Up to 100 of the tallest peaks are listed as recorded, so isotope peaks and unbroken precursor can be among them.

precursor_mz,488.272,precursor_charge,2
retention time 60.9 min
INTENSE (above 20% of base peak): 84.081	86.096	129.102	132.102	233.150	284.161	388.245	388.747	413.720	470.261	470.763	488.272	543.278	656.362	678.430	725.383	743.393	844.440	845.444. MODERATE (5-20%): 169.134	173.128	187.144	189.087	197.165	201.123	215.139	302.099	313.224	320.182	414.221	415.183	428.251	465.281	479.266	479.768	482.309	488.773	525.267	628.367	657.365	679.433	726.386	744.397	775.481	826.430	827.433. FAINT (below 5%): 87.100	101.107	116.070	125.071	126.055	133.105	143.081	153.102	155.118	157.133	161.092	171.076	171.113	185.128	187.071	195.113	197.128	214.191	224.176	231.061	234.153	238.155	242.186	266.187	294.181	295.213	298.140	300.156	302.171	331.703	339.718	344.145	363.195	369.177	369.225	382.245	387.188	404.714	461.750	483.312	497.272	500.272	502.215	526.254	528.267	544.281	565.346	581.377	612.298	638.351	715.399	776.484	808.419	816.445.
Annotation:
  132.10 y1 +L
  233.15 y2 +T
  320.18 y3 +S
  242.19 b2 +KL
  313.22 b3 +A
  428.25 b4 +D
  543.28 b5 +D
  656.36 b6 +L
  743.39 b7 +S
  844.44 b8 +T
  215.14 y2-H2O
  302.17 y3-H2O
  224.18 b2-H2O
  295.21 b3-H2O
  525.27 b5-H2O
  526.25 b5-NH3
  638.35 b6-H2O
  725.38 b7-H2O
  363.20 b7-H2O++
  826.43 b8-H2O
  413.72 b8-H2O++
  101.11 a1
  214.19 a2
  628.37 a6
  715.40 a7
  816.45 a8
  479.27 prec-H2O++
  488.27 prec++
  157.13 int LA-CO
  161.09 int ST-CO
  171.08 int ST-H2O
  185.13 int LA
  187.07 int AD
  189.09 int ST
  231.06 int DD
  300.16 int LAD
  302.10 int ADD
  344.15 int DDL
  415.18 int LADD
  84.08 immonium K-NH3
  86.10 immonium L/I
  87.10 immonium L/I iso1
  133.11 y1 iso1
  234.15 y2 iso1
  414.22 b8-H2O++ iso1
  479.77 prec-H2O++ iso1
  488.77 prec++ iso1
  544.28 b5 iso1
  657.37 b6 iso1
  726.39 b7-H2O iso1
  744.40 b7 iso1
  827.43 b8-H2O iso1
  845.44 b8 iso1
Leading candidate: KLADDLSTL (near certain)
PTMs: none; Formula: C42H74N10O16; Calculated mass: 974.5284 Da; Explained intensity: 59%; Cleavages seen: 7 of 8; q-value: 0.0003; Source protein: Nuclear mitotic apparatus protein 1 (NUMA1, Q14980); Measured neutral mass: 974.529 Da
Probable second peptide in the scan: SLPPVPPRL, charge 2, m/z 488.30; its peaks: b2 201.12, y4 482.31, y5 581.38, y6 678.43, y7 775.48

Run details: The specimen is from Homo sapiens. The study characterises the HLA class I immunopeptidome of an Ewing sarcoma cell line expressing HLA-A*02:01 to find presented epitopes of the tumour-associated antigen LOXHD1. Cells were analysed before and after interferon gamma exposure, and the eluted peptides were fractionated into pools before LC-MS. Sample conditions: run type: fraction series; strain: SK-N-MC expressing HLA-A*02:01; material: cells; health: Ewing sarcoma; treatment: interferon gamma; dose: 100 IU/mL; time: 24 h; extract: HLA class I peptides (bb7.2 immunoprecipitation); fraction: 9. Undigested sample; no protease applied. Instrument used: Orbitrap Fusion. Fragmentation used: HCD.